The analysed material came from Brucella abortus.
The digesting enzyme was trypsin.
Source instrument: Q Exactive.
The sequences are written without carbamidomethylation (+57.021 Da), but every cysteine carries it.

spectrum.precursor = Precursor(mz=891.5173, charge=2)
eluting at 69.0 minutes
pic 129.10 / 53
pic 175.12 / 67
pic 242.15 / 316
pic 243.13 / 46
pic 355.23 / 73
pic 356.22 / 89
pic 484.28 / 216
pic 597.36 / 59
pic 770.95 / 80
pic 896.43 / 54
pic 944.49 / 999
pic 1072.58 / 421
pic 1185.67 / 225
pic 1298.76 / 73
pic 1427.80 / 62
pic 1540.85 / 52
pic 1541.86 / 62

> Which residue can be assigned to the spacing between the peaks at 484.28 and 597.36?
The two peaks differ by 113.08; this matches leucine or isoleucine (L/I), residue mass 113.08.

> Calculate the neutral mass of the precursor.
Computed: 1781.020 Da. Method: (m/z − 1.00728) × 2.

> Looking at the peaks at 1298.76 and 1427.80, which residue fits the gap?
Delta = 129.04; match: glutamate (E) (residue mass 129.04).

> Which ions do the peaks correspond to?
175.12	y(1)
944.49	y(8)
1072.58	y(9)
1185.67	y(10)
1298.76	y(11)
1427.80	y(12)
1540.85	y(13)
770.95	y(13)^2
242.15	b(2)
355.23	b(3)
484.28	b(4)
597.36	b(5)
243.13	internal LE
356.22	internal LEL
1541.86	y(13) M+1

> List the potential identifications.
LQLELLKPEMILADR - 0.99

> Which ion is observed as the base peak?
m/z 944.49, ion y(8), the last 8 residues (PEMILADR), charge 1+.

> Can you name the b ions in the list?
b2, b3, b4 and b5.